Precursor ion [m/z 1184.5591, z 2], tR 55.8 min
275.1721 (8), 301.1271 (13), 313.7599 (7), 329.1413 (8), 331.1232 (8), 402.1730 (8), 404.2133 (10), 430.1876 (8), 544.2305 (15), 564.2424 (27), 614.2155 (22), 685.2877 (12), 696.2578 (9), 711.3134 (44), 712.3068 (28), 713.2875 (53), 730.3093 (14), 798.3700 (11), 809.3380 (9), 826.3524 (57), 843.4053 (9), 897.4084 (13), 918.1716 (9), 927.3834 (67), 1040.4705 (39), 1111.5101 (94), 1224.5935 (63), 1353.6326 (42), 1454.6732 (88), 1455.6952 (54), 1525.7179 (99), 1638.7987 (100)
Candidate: WNTDNVLATEIALTDFC[Carbamidomethyl]EGAK
Probability: 99%
Chemical formula: C103H158N26O36S
Bond coverage: 15 of 20
Observed mass: 2367.104 Da
Stretches of unproven order: W1-N2, D4-V6, G19-K21
Matched peaks: 1638.7987 [y15], 1525.7179 [y14], 1111.5101 [y10], 1454.6732 [y13], 927.3834 [y8], 1224.5935 [y11], 826.3524 [y7], 713.2875 [b6-17], 711.3134 [y6], 1353.6326 [y12], 1040.4705 [y9], 712.3068 [b6-18], 564.2424 [y5], 614.2155 [b5-17], 730.3093 [b6], 301.1271 [b2], 897.4084 [b8-17], 404.2133 [y4], 843.4053 [b7], 331.1232 [internal-NTD], 402.1730 [b3], 275.1721 [y3]

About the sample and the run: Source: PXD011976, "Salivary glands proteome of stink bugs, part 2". Sample from Nezara viridula. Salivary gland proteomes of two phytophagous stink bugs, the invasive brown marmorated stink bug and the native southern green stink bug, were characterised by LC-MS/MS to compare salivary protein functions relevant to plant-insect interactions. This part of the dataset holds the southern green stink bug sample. Sample conditions: material: salivary glands; sex and stage: mature female; extract: soluble protein extract, trypsin digest. The peptides result from digestion with trypsin. Tandem mass spectra were obtained on Q Exactive Plus.